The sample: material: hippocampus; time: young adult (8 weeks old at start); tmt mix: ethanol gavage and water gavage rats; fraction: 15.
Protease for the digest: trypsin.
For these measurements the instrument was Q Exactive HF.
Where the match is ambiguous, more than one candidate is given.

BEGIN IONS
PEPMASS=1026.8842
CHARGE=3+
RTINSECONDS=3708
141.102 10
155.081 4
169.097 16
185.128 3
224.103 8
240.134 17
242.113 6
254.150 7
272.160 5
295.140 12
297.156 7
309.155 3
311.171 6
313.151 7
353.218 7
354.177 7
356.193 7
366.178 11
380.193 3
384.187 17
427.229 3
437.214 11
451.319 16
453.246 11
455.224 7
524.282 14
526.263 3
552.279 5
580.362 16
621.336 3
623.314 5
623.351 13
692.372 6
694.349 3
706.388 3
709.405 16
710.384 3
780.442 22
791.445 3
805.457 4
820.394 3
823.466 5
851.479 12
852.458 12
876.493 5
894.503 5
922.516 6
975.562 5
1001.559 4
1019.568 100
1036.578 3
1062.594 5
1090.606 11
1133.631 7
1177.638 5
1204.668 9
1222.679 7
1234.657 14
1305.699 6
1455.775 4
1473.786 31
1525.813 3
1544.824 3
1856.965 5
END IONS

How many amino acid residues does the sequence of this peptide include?
33 residues.

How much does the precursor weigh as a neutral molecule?
A neutral mass of 3077.631 Da follows from (m/z − 1.00728) × 3.

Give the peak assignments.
[(451.319, "y1"), (580.362, "y2"), (709.405, "y3"), (780.442, "y4"), (851.479, "y5"), (922.516, "y6"), (1019.568, "y7"), (1090.606, "y8"), (1177.638, "y9"), (1234.657, "y10"), (1305.699, "y11"), (1473.786, "y13"), (1544.824, "y14"), (1856.965, "y18"), (185.128, "b2"), (272.160, "b3"), (823.466, "b10"), (894.503, "b11"), (1222.679, "b15"), (692.372, "y3-NH3"), (453.246, "y6-NH3++"), (1001.559, "y7-H2O"), (1455.775, "y13-H2O"), (254.150, "b3-H2O"), (353.218, "b4-H2O"), (706.388, "b9-H2O"), (805.457, "b10-H2O"), (876.493, "b11-H2O"), (975.562, "b12-H2O"), (1062.594, "b13-H2O"), (1133.631, "b14-H2O"), (1204.668, "b15-H2O"), (141.102, "internal-PA-CO"), (155.081, "internal-PG"), (169.097, "internal-PA"), (224.103, "internal-PGS-H2O"), (240.134, "internal-AAP"), (242.113, "internal-PGS"), (297.156, "internal-AAPG"), (311.171, "internal-AAPA"), (313.151, "internal-APGS"), (354.177, "internal-PAGGA"), (384.187, "internal-PGSAA"), (455.224, "internal-PAAGSA")]

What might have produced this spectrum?
LASVPAGGAVAVSAAPGSAAPAAGSAPAAAEEK[+304.2071], 0.99

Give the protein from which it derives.
Large ribosomal subunit protein P2 (Rplp2, P02401), residues 62 to 94 (shared; other genes: 2).

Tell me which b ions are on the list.
b2, b3, b10, b11 and b15.

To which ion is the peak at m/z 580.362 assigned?
m/z 580.362 is labelled y2, which refers to the last 2 residues (EK), charge 1+.

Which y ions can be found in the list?
y1, y2, y3, y4, y5, y6, y7, y8, y9, y10, y11, y13, y14 and y18.